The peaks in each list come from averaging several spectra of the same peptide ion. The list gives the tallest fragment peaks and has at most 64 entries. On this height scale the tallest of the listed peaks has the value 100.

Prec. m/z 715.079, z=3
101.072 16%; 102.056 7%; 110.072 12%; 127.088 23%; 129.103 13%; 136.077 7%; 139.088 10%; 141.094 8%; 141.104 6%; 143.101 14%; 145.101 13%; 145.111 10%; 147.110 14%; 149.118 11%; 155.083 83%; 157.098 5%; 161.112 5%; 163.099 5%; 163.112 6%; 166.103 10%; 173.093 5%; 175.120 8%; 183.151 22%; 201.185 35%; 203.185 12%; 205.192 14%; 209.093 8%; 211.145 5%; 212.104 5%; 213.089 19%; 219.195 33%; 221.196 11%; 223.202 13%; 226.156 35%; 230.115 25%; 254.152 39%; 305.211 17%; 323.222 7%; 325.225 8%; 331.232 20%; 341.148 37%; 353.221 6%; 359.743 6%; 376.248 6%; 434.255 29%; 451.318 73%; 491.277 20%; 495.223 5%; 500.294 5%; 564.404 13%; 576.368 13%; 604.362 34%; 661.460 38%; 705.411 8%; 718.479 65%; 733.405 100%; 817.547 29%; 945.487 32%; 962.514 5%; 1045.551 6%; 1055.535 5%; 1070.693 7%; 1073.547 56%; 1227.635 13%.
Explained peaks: 101.072 (immonium Q), 102.056 (immonium E), 127.088 (internal PG-CO), 129.103 (internal GV-CO), 155.083 (internal PG), 157.098 (internal GV), 183.151 (internal PI-CO), 211.145 (internal PI), 213.089 (internal PD), 254.152 (internal PGV), 305.211 (tag ion), 331.232 (y3^2+), 341.148 (internal PDQ), 353.221 (internal PGVV), 359.743 (y4^2+), 434.255 (b1), 451.318 (y1), 491.277 (b2), 495.223 (internal PDQPG), 564.404 (y2), 576.368 (a3), 604.362 (b3), 661.460 (y3), 705.411 (a4), 718.479 (y4), 733.405 (b4), 817.547 (y5), 945.487 (b6), 1045.551 (a7), 1055.535 (b7-H2O), 1070.693 (y8), 1073.547 (b7)
Proposed peptides:
  (+304.21)-EGIEPDQPGVVGPIK(+304.21), very high
PTMs: an iTRAQ 8-plex tag on the N-terminus and an iTRAQ 8-plex tag on K15
Protein: Aconitate hydratase B (acnB, P36683)
Protein positions: 207-221
Organism: Escherichia coli
Order not fixed by the main ion series: P5-D6, P8-V10

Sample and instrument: Species of origin: Escherichia coli. The peptide ions were fragmented by HCD.